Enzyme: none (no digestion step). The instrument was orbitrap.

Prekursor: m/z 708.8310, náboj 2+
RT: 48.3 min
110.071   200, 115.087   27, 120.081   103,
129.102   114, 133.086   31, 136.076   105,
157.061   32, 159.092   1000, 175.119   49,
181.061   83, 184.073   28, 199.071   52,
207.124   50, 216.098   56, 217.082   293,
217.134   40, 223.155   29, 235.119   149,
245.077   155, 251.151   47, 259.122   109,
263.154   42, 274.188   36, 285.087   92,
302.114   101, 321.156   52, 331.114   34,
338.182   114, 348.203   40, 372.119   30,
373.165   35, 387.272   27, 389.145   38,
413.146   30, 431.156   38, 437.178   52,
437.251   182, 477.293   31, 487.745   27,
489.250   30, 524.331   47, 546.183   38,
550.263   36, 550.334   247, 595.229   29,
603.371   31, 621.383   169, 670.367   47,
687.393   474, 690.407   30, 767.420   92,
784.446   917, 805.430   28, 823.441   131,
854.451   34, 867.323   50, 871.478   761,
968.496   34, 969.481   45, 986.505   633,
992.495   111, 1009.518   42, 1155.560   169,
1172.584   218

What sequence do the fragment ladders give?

The precursor, m/z 708.8310 with charge state 2+, has neutral mass 1415.647 Da.

Reading from the C-terminal end, the y series starts at water plus a proton (19.018):
y2 338.182: +319.164 = a gap that could be R + Y
y3 437.251: +99.069 = V
y4 550.334: +113.083 = L/I
y5 687.393: +137.059 = H
y6 784.446: +97.053 = P
y7 871.478: +87.032 = S
y8 986.505: +115.027 = D
y9 1172.584: +186.079 = W
From the last y ion to the intact peptide (MH+): 244.07 = a gap that could be D + E, or M(+15.99) + P

The b series goes from the N-terminus, and its starting value is a proton (1.007):
b2 245.077: +244.070 = a gap that could be D + E, or M(+15.99) + P
b3 431.156: +186.079 = W
b4 546.183: +115.027 = D
b 867.323: +321.140 = a gap of unknown composition

Putting the steps together: (244.070 Da)WDSPHLV(319.164 Da). This is not a full sequence. Leu and Ile weigh the same, so both are written L.

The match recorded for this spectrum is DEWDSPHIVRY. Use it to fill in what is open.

244.070 = DE (calculated 244.070)
319.164 = RY (calculated 319.164)
Whole peptide: calculated 1415.647 Da, measured 1415.647.

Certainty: 0.99
Annotation: 338.182 y2; 437.251 y3; 550.334 y4; 687.393 y5; 784.446 y6; 871.478 y7; 986.505 y8; 1172.584 y9; 245.077 b2; 431.156 b3; 546.183 b4; 867.323 b7; 321.156 y2-NH3; 670.367 y5-NH3; 767.420 y6-NH3; 854.451 y7-NH3; 968.496 y8-H2O; 969.481 y8-NH3; 1155.560 y9-NH3; 413.146 b3-H2O; 217.082 a2; 207.124 int. PH-CO; 223.155 int. HI-CO; 235.119 int. PH; 251.151 int. HI; 302.114 int. WD; 348.203 int. PHI; 389.145 int. WDS; 437.178 int. DSPH; 603.371 int. PHIVR; 110.071 H immonium; 136.076 Y immonium; 159.092 W immonium